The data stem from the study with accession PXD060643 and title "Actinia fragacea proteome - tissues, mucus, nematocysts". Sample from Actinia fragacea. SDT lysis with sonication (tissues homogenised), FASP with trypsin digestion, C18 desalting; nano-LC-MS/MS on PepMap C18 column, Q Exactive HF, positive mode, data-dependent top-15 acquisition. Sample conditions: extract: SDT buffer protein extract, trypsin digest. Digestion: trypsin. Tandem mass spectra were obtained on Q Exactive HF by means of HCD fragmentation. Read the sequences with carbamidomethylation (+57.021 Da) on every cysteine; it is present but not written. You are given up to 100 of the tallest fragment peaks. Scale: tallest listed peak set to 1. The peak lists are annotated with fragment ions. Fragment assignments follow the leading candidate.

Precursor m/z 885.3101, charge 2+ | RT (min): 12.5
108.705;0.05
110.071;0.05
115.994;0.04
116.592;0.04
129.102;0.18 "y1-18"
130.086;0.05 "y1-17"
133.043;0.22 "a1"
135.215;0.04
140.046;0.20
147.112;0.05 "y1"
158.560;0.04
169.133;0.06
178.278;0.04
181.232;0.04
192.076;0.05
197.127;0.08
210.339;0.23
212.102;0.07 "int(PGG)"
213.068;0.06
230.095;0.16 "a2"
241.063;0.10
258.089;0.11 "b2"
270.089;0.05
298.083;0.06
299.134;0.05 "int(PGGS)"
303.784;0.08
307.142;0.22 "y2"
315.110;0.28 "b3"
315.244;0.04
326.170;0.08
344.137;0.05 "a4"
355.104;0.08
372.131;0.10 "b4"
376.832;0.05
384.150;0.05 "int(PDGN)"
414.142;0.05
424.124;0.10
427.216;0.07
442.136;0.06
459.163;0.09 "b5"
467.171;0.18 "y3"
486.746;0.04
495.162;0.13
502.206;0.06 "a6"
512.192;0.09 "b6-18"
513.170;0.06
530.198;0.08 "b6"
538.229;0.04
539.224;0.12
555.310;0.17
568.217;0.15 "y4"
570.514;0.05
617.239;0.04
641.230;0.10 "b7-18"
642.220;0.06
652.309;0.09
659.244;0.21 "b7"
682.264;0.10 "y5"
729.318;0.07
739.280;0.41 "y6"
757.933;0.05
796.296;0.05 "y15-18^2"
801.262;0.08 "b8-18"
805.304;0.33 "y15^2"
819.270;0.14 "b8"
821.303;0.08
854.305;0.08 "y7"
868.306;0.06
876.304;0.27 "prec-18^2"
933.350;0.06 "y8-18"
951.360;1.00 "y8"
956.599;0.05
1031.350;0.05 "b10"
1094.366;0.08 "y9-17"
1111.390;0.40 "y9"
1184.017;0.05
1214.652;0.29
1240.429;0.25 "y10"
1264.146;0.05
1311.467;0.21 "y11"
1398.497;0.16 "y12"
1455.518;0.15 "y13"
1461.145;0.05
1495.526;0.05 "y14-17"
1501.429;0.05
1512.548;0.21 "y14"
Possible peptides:
- CPGGSAECPDGNTCCK, 90%
Mods: only the fixed ones
Precursor error: -12.2 ppm
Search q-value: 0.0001
Measured neutral mass: 1768.606 Da
Peptide ends: one end was not made by the enzyme
Order not shown by the fragments: none